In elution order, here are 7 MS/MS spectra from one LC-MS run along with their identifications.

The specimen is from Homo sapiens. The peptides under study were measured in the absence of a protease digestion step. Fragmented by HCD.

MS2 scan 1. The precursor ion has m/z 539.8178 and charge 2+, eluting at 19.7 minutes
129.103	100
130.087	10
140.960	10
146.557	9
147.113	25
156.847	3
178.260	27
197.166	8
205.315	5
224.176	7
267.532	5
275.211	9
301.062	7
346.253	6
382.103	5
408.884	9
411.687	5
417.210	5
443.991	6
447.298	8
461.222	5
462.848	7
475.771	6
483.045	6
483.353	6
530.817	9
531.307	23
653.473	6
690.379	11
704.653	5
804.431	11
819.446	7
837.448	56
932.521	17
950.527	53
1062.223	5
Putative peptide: KLFNETAKK - 0.99
Modifications: none
Intensity explained: 69%
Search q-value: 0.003
Source protein: Small kinetochore-associated protein (KNSTRN, Q9Y448)
What each peak is: 129.103 [y1-18], 837.448 [y7], 950.527 [y8], 147.113 [y1], 531.307 [p-17^2], 932.521 [b8], 804.431 [b7], 690.379 [y6], 130.087 [y1-17], 275.211 [y2], 530.817 [p-18^2], 447.298 [y4], 224.176 [b2-18], 819.446 [y7-18], 475.771 [y8^2]

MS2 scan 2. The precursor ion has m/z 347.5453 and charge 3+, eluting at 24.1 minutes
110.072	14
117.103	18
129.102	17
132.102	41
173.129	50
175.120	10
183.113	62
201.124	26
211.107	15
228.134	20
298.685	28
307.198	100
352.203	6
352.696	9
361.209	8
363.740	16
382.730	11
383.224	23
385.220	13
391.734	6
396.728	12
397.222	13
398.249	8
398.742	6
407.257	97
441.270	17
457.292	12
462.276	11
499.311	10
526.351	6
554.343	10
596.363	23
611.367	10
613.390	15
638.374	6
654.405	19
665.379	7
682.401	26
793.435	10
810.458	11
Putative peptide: NIQRVAAGVL - 0.90
Modifications: none
Intensity explained: 24%
What each peak is: 132.102 [y1], 682.401 [b6], 228.134 [b2], 654.405 [a6], 211.107 [b2-17], 397.222 [b8-17^2], 396.728 [b8-18^2], 810.458 [b8], 611.367 [b5], 793.435 [b8-17], 398.249 [internal IQR], 665.379 [b6-17], 398.742 [y8-17^2]

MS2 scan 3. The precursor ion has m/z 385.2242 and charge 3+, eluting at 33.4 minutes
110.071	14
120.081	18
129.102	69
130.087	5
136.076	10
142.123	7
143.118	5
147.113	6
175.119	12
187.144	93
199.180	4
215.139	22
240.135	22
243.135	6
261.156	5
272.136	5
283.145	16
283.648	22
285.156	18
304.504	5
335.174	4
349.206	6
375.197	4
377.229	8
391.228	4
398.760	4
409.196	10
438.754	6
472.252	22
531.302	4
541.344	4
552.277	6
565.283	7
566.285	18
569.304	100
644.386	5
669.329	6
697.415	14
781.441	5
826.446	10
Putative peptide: TIIEKPPAER - 0.99
Modifications: none
Intensity explained: 49%
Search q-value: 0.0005
Source protein: Tubulin polyglutamylase complex subunit 2 (TPGS2, Q68CL5)
What each peak is: 569.304 [y5], 187.144 [a2], 472.252 [y4], 215.139 [b2], 285.156 [y5^2], 175.119 [y1], 826.446 [y7], 243.135 [internal IE], 349.206 [y6^2], 552.277 [y5-17], 375.197 [y3]

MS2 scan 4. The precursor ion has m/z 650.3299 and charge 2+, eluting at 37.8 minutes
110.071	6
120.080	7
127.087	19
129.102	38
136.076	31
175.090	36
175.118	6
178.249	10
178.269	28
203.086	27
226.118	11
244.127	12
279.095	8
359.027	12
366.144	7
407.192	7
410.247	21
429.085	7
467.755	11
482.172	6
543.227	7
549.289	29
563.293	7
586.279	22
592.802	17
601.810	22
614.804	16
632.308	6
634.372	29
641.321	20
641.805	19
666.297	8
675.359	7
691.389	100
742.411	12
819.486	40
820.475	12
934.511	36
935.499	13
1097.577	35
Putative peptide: AMYDKGPFRSK - 0.99
Modifications: none
Intensity explained: 70%
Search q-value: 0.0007
Source protein: NAD(P)H dehydrogenase [quinone] 1 (NQO1, P15559)
What each peak is: 691.389 [y6], 819.486 [y7], 129.102 [y1-18], 934.511 [y8], 175.090 [a2], 1097.577 [y9], 136.076 [Imm-Y], 549.289 [y9^2], 634.372 [y5], 203.086 [b2], 410.247 [y7^2], 641.321 [p-18^2], 641.805 [p-17^2], 614.804 [y10^2], 244.127 [internal DK], 467.755 [y8^2], 666.297 [b6], 279.095 [internal YD], 366.144 [b3], 407.192 [internal YDK], 120.080 [Imm-F]

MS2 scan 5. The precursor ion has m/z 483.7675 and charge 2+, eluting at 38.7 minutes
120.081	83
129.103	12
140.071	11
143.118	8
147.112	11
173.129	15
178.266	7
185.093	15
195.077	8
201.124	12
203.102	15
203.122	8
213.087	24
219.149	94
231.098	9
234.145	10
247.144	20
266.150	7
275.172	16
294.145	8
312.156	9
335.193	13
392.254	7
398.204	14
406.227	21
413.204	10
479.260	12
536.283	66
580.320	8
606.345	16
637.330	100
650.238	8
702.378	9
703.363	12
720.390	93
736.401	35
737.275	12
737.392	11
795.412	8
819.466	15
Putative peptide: FVNSIATSK - 0.99
Modifications: none
Intensity explained: 48%
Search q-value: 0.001
Source protein: DNA topoisomerase 2-alpha (TOP2A, P11388)
What each peak is: 219.149 [a2], 720.390 [y7], 120.081 [Imm-F], 406.227 [y4], 247.144 [b2], 606.345 [y6], 173.129 [internal SI-28], 335.193 [y3], 703.363 [y7-17], 201.124 [internal SI], 129.103 [y1-18], 147.112 [y1], 234.145 [y2], 702.378 [y7-18]
Likely also present: ETVTGGFGAK [z=2] - 231.098 [b2], 275.172 [y3], 479.260 [y5], 536.283 [y6], 637.330 [y7], 736.401 [y8]

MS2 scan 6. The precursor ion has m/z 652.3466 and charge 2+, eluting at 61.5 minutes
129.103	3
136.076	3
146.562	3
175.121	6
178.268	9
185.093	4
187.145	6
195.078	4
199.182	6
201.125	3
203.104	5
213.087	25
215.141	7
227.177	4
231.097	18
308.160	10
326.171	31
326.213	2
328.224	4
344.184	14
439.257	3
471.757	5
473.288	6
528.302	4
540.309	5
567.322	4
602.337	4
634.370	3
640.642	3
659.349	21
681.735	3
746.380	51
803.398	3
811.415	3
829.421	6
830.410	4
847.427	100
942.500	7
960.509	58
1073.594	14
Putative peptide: ETILTSGENLAR - 0.99
Modifications: none
Intensity explained: 87%
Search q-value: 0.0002
Source protein: Glutathione S-transferase LANCL1 (LANCL1, O43813)
What each peak is: 847.427 [y8], 960.509 [y9], 746.380 [y7], 326.171 [b3-18], 213.087 [b2-18], 659.349 [y6], 231.097 [b2], 344.184 [b3], 1073.594 [y10], 942.500 [y9-18], 215.141 [internal TI], 199.182 [internal IL-28], 473.288 [y4], 175.121 [y1], 187.145 [internal TI-28], 829.421 [y8-18], 471.757 [y9-18^2], 203.104 [a2], 540.309 [b5-18], 227.177 [internal IL], 328.224 [internal TIL], 528.302 [y10-18^2], 602.337 [y5], 830.410 [y8-17], 439.257 [b4-18]

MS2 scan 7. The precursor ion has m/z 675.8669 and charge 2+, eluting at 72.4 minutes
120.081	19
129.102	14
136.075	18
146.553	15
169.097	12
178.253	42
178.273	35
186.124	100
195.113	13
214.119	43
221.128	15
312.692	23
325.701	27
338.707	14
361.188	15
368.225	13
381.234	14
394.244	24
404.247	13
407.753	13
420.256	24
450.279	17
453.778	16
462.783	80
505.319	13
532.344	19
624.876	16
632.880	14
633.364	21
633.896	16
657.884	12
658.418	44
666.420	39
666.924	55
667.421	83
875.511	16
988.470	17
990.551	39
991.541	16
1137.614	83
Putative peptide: NVFDTELKGLSK - 0.90
Modifications: none
Intensity explained: 32%
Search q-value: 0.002
Source protein: Sarcoplasmic/endoplasmic reticulum calcium ATPase 2 (ATP2A2, P16615)
What each peak is: 186.124 [a2], 1137.614 [y10], 214.119 [b2], 990.551 [y9], 532.344 [y5], 120.081 [Imm-F], 875.511 [y8], 361.188 [b3], 129.102 [y1-18], 404.247 [y4]